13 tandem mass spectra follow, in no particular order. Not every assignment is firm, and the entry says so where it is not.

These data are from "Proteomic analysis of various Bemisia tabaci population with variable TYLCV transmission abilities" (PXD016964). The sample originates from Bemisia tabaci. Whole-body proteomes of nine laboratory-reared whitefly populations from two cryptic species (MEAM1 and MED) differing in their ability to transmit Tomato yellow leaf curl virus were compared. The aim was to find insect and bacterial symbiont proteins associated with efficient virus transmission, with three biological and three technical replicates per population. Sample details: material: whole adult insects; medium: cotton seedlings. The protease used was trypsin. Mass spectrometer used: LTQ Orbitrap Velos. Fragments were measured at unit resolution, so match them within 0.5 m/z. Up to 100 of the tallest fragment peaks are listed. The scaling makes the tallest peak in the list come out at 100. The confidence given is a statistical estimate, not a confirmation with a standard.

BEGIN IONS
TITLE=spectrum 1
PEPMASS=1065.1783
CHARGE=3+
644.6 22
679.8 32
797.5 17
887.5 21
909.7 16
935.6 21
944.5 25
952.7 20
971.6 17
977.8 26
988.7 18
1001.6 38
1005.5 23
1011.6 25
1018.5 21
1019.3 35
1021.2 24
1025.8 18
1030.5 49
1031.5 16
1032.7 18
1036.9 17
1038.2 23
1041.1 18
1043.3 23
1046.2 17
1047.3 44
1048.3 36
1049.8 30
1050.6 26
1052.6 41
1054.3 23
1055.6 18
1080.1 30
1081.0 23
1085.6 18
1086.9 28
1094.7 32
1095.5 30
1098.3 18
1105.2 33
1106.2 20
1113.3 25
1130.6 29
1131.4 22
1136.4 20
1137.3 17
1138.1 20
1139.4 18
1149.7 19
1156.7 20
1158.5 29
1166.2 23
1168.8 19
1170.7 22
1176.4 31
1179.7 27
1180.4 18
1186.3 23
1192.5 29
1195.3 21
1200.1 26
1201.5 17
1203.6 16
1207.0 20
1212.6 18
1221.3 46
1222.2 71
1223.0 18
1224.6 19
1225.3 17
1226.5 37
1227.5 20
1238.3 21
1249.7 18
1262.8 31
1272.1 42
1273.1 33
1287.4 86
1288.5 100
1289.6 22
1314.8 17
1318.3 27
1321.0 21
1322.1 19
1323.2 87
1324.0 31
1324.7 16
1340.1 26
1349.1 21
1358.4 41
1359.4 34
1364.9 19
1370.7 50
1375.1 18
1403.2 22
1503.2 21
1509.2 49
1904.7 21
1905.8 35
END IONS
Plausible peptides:
  ALALGASTAMMGSLLAGTSEAPGEYFFSDGIR with an M+2 precursor (tentative)
Identified fragments:
y12++	679.8
b10	887.5
b22++	1001.6
b11	1018.5
b23-H2O++	1021.2
b24++	1094.7
b25++	1176.4
b26++	1249.7
y11	1287.4
b27++	1323.2
b15-H2O	1370.7
b31++	1509.2

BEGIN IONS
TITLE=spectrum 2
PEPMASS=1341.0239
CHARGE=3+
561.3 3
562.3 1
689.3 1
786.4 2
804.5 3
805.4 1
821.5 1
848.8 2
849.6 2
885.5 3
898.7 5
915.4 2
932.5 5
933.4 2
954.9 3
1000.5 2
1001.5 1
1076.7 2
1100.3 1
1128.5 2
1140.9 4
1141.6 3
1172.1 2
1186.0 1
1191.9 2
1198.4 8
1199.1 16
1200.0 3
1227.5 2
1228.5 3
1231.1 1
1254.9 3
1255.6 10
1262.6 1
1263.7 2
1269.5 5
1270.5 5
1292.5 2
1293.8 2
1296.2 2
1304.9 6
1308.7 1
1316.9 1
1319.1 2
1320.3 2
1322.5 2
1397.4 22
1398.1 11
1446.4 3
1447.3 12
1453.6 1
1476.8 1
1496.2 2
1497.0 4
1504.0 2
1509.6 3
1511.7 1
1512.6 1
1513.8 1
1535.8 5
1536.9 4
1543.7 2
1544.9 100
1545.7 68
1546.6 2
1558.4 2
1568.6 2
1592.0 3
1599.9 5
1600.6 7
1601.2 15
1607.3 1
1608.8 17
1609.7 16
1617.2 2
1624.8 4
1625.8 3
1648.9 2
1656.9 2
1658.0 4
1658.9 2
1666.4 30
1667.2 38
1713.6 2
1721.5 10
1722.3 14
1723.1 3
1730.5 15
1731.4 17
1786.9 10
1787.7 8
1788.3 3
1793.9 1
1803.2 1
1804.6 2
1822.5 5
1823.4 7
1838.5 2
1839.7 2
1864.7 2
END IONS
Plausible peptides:
  AAAYALQDQPVVNAVIDENEIVYRDYVDISVAVATPK with an M+1 precursor (firm)
Modified residues: none
Protein: Dihydrolipoyllysine-residue succinyltransferase component of 2-oxoglutarate dehydrogenase complex, mitochondrial (BEMITA_LOCUS12529, A0A9P0AL54)
Identified fragments:
b6	561.3
b8-H2O	786.4
b8	804.5
b8 13C	805.4
y9	885.5
y16++	898.7
b9-NH3	915.4
b9	932.5
b9 13C	933.4
b11	1128.5
y21++	1199.1
y22++	1255.6
y23++	1304.9
y25++	1397.4
y28++	1544.9
y29++	1608.8
y30++	1666.4
y31-H2O++	1721.5
y31++	1730.5
y32++	1786.9
y33++	1822.5
b34++	1838.5

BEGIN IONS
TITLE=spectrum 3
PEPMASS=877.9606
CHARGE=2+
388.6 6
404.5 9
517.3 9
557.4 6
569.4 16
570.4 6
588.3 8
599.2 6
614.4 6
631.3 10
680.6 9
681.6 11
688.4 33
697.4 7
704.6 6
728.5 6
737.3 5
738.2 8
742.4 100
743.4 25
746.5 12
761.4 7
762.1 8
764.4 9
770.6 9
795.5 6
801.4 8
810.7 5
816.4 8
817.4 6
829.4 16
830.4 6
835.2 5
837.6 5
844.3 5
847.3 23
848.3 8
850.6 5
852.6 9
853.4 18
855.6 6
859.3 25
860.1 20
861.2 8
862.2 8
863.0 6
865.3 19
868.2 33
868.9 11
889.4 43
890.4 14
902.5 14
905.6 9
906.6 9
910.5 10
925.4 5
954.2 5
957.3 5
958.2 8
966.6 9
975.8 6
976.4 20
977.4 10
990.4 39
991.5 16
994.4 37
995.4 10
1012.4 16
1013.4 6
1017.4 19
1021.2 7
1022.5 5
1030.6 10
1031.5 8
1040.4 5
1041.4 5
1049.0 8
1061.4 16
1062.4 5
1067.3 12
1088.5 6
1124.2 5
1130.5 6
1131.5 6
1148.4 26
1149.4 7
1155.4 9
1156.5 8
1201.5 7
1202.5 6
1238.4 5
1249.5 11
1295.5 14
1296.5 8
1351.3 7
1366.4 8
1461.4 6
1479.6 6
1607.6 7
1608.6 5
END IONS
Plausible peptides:
  TILMFSATFPQEIQK with an M+1 precursor (firm)
Modified residues: none
Protein: RNA helicase (BEMITA_LOCUS10306, A0A9P0F4J5)
Identified fragments:
y4	517.3
b5-H2O	588.3
y6	742.4
y6 13C	743.4
b7	764.4
y13++	770.6
b8-H2O	847.3
b8-H2O 13C	848.3
b8	865.3
prec-H2O++	868.2
y7	889.4
y7 13C	890.4
y8	990.4
y8 13C	991.5
b9-H2O	994.4
b9-H2O 13C	995.4
b9	1012.4
b9 13C	1013.4
y9	1061.4
y9 13C	1062.4
y10-H2O	1130.5
y10	1148.4
y10 13C	1149.4
y11	1295.5
y11 13C	1296.5
b12	1366.4
b13	1479.6
b14	1607.6
b14 13C	1608.6

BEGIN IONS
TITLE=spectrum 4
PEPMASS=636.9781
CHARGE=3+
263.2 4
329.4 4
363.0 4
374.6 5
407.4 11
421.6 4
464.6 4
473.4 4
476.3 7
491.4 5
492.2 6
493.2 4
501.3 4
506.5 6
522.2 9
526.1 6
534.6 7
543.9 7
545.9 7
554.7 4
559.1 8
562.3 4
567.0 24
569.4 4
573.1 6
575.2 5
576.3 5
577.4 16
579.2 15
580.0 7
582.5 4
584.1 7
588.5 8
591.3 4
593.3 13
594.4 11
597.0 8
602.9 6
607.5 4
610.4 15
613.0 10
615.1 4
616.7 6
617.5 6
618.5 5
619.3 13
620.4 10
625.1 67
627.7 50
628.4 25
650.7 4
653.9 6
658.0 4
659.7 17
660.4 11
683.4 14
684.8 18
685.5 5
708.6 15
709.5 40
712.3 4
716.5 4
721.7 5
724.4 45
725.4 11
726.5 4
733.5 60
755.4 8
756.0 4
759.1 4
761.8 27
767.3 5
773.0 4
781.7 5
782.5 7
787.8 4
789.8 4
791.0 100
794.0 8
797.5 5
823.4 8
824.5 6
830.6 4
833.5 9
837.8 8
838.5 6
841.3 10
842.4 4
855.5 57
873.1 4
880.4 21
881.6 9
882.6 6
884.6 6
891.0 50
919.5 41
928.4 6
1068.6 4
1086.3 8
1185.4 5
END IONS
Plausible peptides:
  AGAEYVVESTGVFTTIDK with a sodium ion in place of a proton (+21.982 Da) (unlocalised) (good)
Protein: Glyceraldehyde-3-phosphate dehydrogenase (BEMITA_LOCUS8177, M9V879)
Identified fragments:
y4	476.3
y9++	491.4
b5	492.2
y5	577.4
b6	591.3
b12++	593.3
y11++	610.4
y12++	659.7
b14-H2O++	708.6
y13++	709.5
y6	724.4
y6 13C	725.4
y14++	791.0
b8	841.3
b8 13C	842.4
y15++	855.5
y8	880.4
y8 13C	881.6
y16++	891.0
y17++	919.5
b9	928.4
y10	1068.6
b12	1185.4

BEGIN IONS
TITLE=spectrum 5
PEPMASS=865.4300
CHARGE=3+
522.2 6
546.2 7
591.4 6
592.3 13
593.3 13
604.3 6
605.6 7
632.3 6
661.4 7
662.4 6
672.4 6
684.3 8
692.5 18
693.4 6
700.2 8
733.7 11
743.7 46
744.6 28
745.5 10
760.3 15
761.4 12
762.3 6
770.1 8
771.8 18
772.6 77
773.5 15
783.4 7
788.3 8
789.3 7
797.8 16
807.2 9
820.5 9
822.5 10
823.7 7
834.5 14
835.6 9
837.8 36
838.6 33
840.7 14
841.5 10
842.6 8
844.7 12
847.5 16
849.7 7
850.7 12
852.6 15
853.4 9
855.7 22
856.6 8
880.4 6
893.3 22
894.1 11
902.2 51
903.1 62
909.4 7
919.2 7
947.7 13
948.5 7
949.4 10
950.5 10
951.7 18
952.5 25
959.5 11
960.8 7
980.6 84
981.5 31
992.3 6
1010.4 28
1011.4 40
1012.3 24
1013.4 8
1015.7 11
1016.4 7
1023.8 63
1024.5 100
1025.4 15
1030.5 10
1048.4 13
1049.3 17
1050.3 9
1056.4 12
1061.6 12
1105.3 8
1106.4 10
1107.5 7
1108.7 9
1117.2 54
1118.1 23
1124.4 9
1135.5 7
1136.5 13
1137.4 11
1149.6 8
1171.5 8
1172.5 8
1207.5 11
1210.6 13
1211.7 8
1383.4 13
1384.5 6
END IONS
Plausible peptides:
  RPLILQLINC(+45.99)PTEYAEFLHC(+45.99)K with an M+1 precursor (firm)
Modified residues: methylthio (MMTS) blocking on C10 and methylthio (MMTS) blocking on C20
Protein: Dynamin (BEMITA_LOCUS5002, A0A9P0A3X1)
Identified fragments:
y4	546.2
b5 or y9++	593.3
y11++	692.5
y6	822.5
b7	834.5
b7 13C	835.6
y14++	880.4
y7	893.3
y7 13C	894.1
b8	947.7
b8 13C	948.5
b17++	1024.5
y8	1056.4
b9	1061.6
b19++	1149.6

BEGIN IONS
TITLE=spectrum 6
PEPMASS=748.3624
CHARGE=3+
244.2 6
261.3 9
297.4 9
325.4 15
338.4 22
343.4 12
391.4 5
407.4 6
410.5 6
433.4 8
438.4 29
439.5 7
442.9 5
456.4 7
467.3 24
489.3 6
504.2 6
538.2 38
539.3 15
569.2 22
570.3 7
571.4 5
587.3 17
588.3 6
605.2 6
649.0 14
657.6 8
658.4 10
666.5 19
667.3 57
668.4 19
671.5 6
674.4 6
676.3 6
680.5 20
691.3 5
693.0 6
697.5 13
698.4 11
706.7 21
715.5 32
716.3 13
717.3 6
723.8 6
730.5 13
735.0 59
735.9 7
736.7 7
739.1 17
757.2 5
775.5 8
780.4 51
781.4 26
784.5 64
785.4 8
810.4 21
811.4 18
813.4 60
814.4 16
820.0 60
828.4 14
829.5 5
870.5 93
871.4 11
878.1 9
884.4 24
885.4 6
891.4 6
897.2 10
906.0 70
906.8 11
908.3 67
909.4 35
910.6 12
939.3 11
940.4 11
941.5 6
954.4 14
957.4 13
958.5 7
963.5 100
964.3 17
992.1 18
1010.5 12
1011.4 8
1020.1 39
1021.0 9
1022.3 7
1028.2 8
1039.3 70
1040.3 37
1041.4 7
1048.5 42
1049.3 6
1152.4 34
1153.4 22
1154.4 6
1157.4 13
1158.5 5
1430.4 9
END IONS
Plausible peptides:
  FGLDATAVGDEGGFAPNILDNK and a sodium ion in place of a proton (+21.982 Da), position not fixed by the fragments (good)
Protein: Enolase (BEMITA_LOCUS13484, A0A7S5HG60)
Identified fragments:
y2-NH3	244.2
y2	261.3
y7++	407.4
b4	433.4
y8++	442.9
y4	489.3
b5	504.2
b12-H2O++	569.2
b6-H2O	587.3
b6-H2O 13C	588.3
b6	605.2
y12++	649.0
b7-H2O	658.4
b14-H2O++	671.5
b7	676.3
b14++	680.5
y13-H2O++	697.5
y13++ or b15-H2O++	706.7
b15++	715.5
y14++	735.0
y15++	784.5
y7	813.4
y16++	820.0
y17++	870.5
b18++	878.1
y8	884.4
y8 13C	885.4
y18++	906.0
y19++	963.5
b20++	992.1
y20++	1020.1
y21++	1048.5

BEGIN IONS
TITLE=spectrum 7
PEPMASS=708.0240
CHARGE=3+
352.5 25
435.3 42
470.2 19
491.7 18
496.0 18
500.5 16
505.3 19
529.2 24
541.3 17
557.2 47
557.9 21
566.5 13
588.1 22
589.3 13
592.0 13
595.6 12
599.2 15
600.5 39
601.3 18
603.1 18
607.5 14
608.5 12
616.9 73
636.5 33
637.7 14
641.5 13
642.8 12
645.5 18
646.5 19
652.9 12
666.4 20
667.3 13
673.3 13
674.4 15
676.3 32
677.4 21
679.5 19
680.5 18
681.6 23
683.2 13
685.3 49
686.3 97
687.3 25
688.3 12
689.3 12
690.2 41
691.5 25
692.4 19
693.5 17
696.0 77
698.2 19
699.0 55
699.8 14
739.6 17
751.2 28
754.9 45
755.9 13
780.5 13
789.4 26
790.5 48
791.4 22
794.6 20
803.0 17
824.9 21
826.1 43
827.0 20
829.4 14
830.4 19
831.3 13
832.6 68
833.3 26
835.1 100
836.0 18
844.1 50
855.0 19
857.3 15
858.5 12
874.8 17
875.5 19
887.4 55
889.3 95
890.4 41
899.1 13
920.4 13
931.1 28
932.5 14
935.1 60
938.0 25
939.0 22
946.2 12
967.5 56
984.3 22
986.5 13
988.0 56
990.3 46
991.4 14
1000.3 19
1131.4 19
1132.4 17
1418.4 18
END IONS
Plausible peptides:
  YAAEPAGGLTSLTGEPTGPGFK with an M+1 precursor (good)
Modified residues: none
Protein: Thioredoxin-like protein (tlp, A0A2H4GDD2)
Identified fragments:
b4	435.3
y5	505.3
b12-H2O++	557.2
b12++	566.5
b6	603.1
b13++	616.9
b14-H2O++	636.5
b14++	645.5
y13++	646.5
b9	830.4
y8	832.6
y18++	844.1
y9	889.3
y9 13C	890.4
b21++	988.0
y10	990.3
y10 13C	991.4
b12	1131.4
b12 13C	1132.4

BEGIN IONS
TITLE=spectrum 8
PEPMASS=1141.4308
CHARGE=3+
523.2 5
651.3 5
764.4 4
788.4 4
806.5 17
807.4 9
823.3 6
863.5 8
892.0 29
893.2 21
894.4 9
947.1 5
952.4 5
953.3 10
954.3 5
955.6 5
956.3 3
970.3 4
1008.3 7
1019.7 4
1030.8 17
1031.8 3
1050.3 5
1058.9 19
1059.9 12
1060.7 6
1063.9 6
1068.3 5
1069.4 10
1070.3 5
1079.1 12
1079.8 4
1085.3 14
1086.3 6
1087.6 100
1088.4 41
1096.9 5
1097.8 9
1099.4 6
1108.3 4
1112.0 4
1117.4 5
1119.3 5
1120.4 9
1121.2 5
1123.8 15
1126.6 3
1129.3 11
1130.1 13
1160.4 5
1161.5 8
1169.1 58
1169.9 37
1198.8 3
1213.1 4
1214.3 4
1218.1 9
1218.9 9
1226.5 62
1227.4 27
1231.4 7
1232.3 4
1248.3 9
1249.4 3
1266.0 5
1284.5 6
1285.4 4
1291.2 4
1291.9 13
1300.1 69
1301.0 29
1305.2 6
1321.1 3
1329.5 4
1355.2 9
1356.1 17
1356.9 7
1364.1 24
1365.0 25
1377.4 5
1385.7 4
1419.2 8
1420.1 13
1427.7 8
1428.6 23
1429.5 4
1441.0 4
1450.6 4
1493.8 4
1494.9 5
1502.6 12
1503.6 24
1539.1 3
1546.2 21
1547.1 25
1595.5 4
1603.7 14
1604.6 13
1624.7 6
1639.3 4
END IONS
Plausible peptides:
  NTDSC(+45.99)QQFDYGGC(+45.99)QGNGNRFEDELQC(+45.99)AQR with an M+1 precursor (fair)
  N(+0.98)TDSC(+45.99)QQFDYGGC(+45.99)QGNGNRFEDELQC(+45.99)AQR (speculative)
Either deamidation, or the instrument picked a heavier isotope.
Protein: Papilin (BEMITA_LOCUS2594, A0A9P0A3D7)
Identified fragments under the best match:
y4	523.2
y5	651.3
y6	764.4
y13++	806.5
b7	823.3
y14++	863.5
y15++	892.0
b8-NH3	953.3
b8-NH3 13C	954.3
b8	970.3
y8	1008.3
y17++	1030.8
y18++	1058.9
b9-NH3	1068.3
b19++	1069.4
b9	1085.3
b9 13C	1086.3
y19++	1087.6
y9-NH3	1120.4
y9-NH3 13C	1121.2
y20++	1169.1
y21++	1226.5
b10	1248.3
b10 13C	1249.4
y10	1284.5
y10 13C	1285.4
y22++	1300.1
b23++	1329.5
y23-H2O++	1355.2
y23++	1364.1
y25++	1502.6
y26++	1546.2
y27++	1603.7

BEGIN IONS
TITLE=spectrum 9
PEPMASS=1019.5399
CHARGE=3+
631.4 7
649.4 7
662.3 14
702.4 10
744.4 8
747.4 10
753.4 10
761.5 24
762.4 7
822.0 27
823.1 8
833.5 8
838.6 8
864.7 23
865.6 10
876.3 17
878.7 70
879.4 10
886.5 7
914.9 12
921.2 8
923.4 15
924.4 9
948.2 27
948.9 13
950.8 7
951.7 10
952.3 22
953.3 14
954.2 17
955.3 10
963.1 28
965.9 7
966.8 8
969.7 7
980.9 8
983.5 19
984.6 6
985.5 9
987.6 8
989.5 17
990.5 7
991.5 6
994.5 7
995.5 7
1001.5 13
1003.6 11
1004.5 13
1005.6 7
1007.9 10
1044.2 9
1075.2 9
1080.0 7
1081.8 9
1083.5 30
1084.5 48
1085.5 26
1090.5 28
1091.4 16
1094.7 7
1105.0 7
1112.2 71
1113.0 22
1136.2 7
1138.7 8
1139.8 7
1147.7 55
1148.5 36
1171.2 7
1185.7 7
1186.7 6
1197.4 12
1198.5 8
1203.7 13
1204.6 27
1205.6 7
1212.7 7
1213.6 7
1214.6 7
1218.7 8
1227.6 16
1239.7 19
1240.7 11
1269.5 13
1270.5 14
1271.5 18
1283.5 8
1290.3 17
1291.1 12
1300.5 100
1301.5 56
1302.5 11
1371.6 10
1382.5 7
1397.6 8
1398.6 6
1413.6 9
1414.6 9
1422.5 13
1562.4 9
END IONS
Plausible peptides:
  LSLYTALAGIKPHQC(+45.99)LPITLDVGTNNEK with an M+1 precursor (firm)
Modified residues: methylthio (MMTS) blocking on C15
Protein: Malic enzyme (BEMITA_LOCUS8305, A0A9P0C904)
Identified fragments:
b6-H2O	631.4
b6	649.4
y6	662.3
b7-H2O or y7-NH3	744.4
b14++	747.4
y7	761.5
b15++	822.0
b8	833.5
y8	876.3
b16++	878.7
y25+++ or y16++	914.9
y17++	963.1
b18++	983.5
b10-H2O	985.5
y9	989.5
y9 13C	990.5
b10	1003.6
y19++	1083.5
y10	1090.5
y10 13C	1091.4
y20++	1112.2
y21++	1147.7
y11-H2O	1185.7
y11	1203.7
y23++	1239.7
y24++	1290.3
y12	1300.5
y12 13C	1301.5
y25++	1371.6
y13	1413.6
y13 13C	1414.6

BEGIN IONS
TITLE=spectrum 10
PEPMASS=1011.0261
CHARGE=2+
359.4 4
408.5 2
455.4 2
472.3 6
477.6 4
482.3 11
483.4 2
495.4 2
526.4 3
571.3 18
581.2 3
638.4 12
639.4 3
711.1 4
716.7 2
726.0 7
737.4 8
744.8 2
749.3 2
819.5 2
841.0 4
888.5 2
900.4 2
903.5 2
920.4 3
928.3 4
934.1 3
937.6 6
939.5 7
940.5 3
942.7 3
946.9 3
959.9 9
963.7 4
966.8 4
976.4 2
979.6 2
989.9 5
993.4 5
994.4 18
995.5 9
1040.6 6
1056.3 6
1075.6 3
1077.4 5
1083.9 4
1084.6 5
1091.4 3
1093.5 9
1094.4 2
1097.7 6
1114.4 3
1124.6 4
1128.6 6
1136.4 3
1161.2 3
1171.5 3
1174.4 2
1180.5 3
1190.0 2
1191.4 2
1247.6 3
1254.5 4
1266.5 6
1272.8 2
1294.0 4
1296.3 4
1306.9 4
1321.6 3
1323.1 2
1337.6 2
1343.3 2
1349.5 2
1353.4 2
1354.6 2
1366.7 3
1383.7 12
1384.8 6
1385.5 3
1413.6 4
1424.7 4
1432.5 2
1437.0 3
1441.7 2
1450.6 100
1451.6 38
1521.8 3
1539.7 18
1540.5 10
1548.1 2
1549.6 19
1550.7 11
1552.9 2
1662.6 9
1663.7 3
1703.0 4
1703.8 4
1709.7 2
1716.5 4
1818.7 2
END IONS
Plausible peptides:
  NMIIVPEMVGSIVGVYN(+0.98)GK (good)
Modified residues: deamidation on N17
Protein: 40S ribosomal protein S15 (BEMITA_LOCUS636, A0A9N9ZZP3)
Identified fragments:
b4-NH3	455.4
b4	472.3
y4	482.3
y4 13C	483.4
b5	571.3
y5	581.2
y6	638.4
y6 13C	639.4
y7	737.4
a8	900.4
y9-NH3	920.4
b8	928.3
y9	937.6
y10-H2O	976.4
y10	994.4
y10 13C	995.5
y11-H2O	1075.6
b10	1084.6
y11	1093.5
y11 13C	1094.4
b11	1171.5
b12-H2O	1266.5
b13-NH3	1366.7
b13	1383.7
b13 13C	1384.8
y14	1450.6
y14 13C	1451.6
b15-H2O	1521.8
b15	1539.7
b15 13C	1540.5
y15	1549.6
y15 13C	1550.7
y16	1662.6
y16 13C	1663.7
b16	1703.0
b16 13C	1703.8

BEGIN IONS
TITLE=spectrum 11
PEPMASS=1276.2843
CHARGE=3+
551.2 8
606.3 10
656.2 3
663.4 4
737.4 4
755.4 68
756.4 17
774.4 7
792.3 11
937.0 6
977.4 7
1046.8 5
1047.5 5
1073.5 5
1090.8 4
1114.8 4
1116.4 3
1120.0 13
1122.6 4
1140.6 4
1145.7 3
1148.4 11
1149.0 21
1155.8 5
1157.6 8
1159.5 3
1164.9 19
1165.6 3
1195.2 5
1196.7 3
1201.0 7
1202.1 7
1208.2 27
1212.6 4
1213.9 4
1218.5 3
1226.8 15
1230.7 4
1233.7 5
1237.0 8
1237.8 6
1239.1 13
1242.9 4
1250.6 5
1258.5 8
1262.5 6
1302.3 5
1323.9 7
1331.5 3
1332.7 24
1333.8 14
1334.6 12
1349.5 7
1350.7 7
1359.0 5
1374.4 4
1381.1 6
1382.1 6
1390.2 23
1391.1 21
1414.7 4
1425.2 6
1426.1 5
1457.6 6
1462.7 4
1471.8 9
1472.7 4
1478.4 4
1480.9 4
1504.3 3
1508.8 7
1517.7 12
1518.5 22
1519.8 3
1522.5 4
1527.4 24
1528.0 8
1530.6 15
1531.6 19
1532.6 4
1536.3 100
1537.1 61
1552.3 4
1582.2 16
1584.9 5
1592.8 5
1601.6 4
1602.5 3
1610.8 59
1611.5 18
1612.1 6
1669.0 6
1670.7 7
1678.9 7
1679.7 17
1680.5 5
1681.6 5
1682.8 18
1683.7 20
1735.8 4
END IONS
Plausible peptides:
  LLELHGEGQGTTITTESGEKVDRPDDYEPPVQESV with an M+1 precursor (firm)
Modified residues: none
Identified fragments:
b5	606.3
b6	663.4
y7-H2O	737.4
y7	755.4
y7 13C	756.4
b7-H2O	774.4
b7	792.3
y9	1047.5
y19++	1073.5
y31+++	1120.0
b22++	1149.0
b33+++	1208.2
b23++	1226.8
b34+++	1237.0
y22++	1239.1
b25++ or b13-NH3	1332.7
b26++	1390.2
y26++	1425.2
b27++	1471.8
y28++	1517.7
b28-H2O++	1527.4
y13	1530.6
b28++	1536.3
y29++	1582.2
b29++	1584.9
y30++	1610.8
y31++	1679.7
b31++	1682.8
y32++	1735.8

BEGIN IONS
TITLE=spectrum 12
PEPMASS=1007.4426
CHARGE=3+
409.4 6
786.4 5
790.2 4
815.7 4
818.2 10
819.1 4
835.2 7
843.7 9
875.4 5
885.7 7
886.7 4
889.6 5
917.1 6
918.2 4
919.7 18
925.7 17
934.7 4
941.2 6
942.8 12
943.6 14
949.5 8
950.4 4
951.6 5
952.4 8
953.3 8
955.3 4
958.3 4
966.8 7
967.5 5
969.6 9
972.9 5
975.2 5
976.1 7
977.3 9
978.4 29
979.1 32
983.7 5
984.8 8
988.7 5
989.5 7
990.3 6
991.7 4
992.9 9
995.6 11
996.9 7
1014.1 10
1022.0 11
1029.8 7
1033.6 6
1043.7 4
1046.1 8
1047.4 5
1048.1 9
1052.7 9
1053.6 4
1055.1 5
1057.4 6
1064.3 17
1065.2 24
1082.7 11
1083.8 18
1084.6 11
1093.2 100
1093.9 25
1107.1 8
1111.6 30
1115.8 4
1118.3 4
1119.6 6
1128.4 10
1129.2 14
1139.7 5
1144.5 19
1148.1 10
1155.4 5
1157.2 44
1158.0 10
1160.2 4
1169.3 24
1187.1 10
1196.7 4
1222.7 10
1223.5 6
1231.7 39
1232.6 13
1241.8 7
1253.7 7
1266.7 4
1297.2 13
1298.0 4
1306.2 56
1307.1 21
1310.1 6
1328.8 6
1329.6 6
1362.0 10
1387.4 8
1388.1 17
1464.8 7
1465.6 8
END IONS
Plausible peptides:
  NMYC(+45.99)C(+45.99)GAGTAADTEATTALISSQLELHR with an M+1 precursor (good)
Modified residues: methylthio (MMTS) blocking on C4 and methylthio (MMTS) blocking on C5
Protein: proteasome endopeptidase complex (BEMITA_LOCUS11735, A0A9P0F885)
Identified fragments:
b7-NH3 or b16-H2O++	818.2
y16++	885.7
y26+++	925.7
y8-H2O	951.6
y8 or b19++	969.6
b9-H2O	975.2
y18++	978.4
y19++	1014.1
b10	1064.3
y9	1082.7
y21++	1093.2
b11-NH3	1118.3
y22++	1128.4
y23-H2O++	1148.1
y23++	1157.2
y24-H2O++	1222.7
y24++	1231.7
y11	1266.7
y25++	1306.2

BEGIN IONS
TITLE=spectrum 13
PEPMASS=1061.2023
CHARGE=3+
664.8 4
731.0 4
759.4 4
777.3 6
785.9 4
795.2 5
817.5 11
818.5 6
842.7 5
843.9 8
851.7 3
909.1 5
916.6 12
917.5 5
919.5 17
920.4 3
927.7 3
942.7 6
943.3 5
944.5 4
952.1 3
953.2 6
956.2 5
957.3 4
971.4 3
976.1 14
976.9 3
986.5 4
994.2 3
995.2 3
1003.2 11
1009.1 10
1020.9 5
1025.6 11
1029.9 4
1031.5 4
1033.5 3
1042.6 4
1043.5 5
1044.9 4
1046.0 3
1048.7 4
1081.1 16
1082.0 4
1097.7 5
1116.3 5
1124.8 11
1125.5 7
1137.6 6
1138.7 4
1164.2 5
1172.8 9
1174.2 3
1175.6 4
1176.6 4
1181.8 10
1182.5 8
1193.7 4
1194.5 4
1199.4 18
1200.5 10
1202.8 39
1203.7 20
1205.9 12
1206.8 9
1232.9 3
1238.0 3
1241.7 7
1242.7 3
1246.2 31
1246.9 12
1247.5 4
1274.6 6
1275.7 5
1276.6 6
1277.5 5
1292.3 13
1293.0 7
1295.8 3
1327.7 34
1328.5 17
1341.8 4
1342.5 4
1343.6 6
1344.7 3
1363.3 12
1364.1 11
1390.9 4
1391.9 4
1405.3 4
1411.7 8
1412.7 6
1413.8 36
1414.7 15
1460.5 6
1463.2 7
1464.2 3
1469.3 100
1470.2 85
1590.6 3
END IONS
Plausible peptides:
  GVVVTAYSPLGSPDRPWAKPGEPTIMDDPK with an M+1 precursor (firm)
Modified residues: none
Protein: NADP-dependent oxidoreductase domain-containing protein (BEMITA_LOCUS7562, A0A9P0G552)
Identified fragments:
b8	777.3
y8	916.6
y8 13C	917.5
y16++	919.5
y27+++	976.1
y28+++	1009.1
y18++	1025.6
b23-H2O++	1172.8
b23++	1181.8
y11	1199.4
y11 13C	1200.5
y22++	1202.8
y23++	1246.2
y12	1327.7
b14	1343.6
b14 13C	1344.7
y25++	1363.3
b27++	1411.7
y26++	1413.8
b28++	1469.3